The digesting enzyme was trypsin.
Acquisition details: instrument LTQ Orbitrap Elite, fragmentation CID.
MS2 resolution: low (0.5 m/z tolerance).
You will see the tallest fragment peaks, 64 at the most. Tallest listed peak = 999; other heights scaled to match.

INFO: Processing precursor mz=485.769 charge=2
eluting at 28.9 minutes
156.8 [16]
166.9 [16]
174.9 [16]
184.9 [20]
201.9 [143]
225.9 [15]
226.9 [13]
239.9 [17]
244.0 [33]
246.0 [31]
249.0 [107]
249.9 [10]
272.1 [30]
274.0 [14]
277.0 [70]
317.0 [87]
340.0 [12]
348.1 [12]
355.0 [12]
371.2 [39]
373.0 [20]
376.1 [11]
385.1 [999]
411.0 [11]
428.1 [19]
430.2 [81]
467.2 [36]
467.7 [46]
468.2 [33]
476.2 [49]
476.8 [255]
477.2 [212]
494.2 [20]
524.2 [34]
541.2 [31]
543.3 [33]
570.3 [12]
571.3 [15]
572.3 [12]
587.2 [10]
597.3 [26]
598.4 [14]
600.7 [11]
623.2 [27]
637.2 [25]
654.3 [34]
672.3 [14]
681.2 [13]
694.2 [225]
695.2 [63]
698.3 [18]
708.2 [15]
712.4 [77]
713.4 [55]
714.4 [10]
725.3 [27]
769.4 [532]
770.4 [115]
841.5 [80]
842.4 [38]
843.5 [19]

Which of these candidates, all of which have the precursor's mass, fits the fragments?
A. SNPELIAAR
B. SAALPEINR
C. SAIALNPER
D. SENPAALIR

SNPELIAAR (A).

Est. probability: 99%
Peak labels: b2-NH3 at 184.9 | b2 at 201.9 | y2 at 246.0 | y5++ at 272.1 | y3 at 317.0 | y7++ at 385.1 | y4 at 430.2 | precursor-H2O++ at 476.8 | b5-NH3 at 524.2 | b5 at 541.2 | y5 at 543.3 | b6-NH3 at 637.2 | b7 at 725.3 | y7 at 769.4 | y7 M+1 at 770.4